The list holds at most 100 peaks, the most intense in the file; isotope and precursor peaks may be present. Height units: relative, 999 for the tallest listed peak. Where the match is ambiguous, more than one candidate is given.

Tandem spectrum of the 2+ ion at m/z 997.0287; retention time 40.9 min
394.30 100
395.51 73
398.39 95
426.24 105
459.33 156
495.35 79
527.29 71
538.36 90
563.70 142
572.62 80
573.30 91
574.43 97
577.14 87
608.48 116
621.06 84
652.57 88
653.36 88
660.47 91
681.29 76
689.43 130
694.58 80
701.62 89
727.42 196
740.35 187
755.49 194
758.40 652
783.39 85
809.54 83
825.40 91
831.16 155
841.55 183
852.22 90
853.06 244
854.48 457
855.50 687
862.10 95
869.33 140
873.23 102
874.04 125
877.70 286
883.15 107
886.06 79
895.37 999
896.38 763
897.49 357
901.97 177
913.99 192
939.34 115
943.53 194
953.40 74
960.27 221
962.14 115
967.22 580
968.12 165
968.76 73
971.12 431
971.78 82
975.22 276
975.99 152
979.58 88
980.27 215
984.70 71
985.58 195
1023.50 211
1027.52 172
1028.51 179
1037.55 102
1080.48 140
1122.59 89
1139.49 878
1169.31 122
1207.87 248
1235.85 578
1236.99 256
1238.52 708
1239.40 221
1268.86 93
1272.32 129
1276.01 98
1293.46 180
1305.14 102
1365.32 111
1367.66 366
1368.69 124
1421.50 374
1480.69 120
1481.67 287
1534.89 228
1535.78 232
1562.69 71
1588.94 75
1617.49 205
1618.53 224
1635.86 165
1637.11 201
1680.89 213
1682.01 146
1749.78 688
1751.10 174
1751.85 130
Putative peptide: GAAIAELEVLMHGEITNPK, 99%
PTMs: none; Molecular formula: C87H145N23O28S; Calculated monoisotopic mass: 1992.0350 Da; Precursor error: +3.9 ppm; Intensity explained: 41%; Backbone bonds with an ion: 13 of 18; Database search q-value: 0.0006; Protein match: carboxypeptidase Taq (Tb11.02.0100, Q386R0); Position in protein: 41-59; Order not shown by the fragments: A2-I4, A5-E6, G13-E14, P18-K19
Peaks accounted for: 459.33 y4+; 758.40 y7+; 895.37 y8+; 1139.49 y10+; 1238.52 y11+; 1367.66 y12+; 1480.69 y13+; 1680.89 y15+; 968.76 y18++; 755.49 b8+; 854.48 b9+; 967.22 b10+; 1421.50 b14+; 1534.89 b15+; 1635.86 b16+; 1749.78 b17+; 740.35 y7-H2O+; 495.35 b6-H2O+; 1080.48 b11-H2O+; 727.42 a8+; 968.12 b10+ M+1; 1239.40 y11+ M+1; 1368.69 y12+ M+1; 1535.78 b15+ M+1; 1682.01 y15+ M+1

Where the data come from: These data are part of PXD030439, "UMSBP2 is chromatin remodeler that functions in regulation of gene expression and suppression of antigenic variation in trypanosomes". Species sampled: Trypanosoma brucei. The sample: material: cell lysate; treatment: affinity pull-down with TbUMSBP2 bait; extract: high-salt eluate, SDS-PAGE gel band, tryptic digest. Digested with trypsin. Fragmentation was carried out by CID, with LTQ Orbitrap as the instrument. Low-resolution MS/MS; allow 0.5 m/z on fragment masses.